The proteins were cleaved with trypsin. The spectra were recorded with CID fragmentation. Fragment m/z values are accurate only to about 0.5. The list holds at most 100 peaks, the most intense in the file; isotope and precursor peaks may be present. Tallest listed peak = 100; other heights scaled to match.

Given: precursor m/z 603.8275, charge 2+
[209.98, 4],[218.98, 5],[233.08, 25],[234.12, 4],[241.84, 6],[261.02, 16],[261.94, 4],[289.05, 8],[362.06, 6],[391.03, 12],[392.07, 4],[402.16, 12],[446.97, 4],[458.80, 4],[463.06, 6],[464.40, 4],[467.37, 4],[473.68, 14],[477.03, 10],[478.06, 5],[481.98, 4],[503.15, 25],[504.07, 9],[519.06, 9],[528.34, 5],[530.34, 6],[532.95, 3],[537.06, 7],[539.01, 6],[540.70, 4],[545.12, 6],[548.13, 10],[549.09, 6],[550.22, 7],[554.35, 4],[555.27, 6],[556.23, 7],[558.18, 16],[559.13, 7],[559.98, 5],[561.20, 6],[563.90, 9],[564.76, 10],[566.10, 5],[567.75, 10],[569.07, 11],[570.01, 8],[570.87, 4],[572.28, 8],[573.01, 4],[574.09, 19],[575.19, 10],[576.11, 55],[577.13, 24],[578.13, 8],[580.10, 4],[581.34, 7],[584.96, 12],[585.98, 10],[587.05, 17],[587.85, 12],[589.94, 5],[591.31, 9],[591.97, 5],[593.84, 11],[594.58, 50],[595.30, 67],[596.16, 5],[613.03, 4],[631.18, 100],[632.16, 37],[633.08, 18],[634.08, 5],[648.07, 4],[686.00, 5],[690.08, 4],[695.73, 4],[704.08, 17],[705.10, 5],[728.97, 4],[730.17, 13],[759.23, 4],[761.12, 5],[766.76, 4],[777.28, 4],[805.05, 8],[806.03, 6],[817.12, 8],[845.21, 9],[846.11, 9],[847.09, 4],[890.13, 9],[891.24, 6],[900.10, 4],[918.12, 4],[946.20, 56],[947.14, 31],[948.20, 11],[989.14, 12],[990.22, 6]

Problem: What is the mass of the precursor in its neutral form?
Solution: 1205.640 Da, obtained as 2 × (m/z − 1.00728).

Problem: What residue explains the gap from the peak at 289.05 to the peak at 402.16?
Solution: Spacing 113.11 -> leucine or isoleucine (L/I), residue mass 113.08.

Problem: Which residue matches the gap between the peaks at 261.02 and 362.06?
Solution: Spacing 101.04 -> threonine (T), residue mass 101.05.

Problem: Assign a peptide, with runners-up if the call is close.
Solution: FITDVGATINR, high

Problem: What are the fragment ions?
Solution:
- y2, 289.05
- y3, 402.16
- y4, 503.15
- y5, 574.09
- y6, 631.18
- y7, 730.17
- y8, 845.21
- y9, 946.20
- y9(2+), 473.68
- b2, 261.02
- b3, 362.06
- b4, 477.03
- b5, 576.11
- b7, 704.08
- b8, 805.05
- b5-18, 558.18
- a2, 233.08
- prec-18(2+), 594.58
- y4 iso1, 504.07
- b5-18 iso1, 559.13
- y5 iso1, 575.19
- b5 iso1, 577.13
- y6 iso1, 632.16
- b7 iso1, 705.10
- y9 iso1, 947.14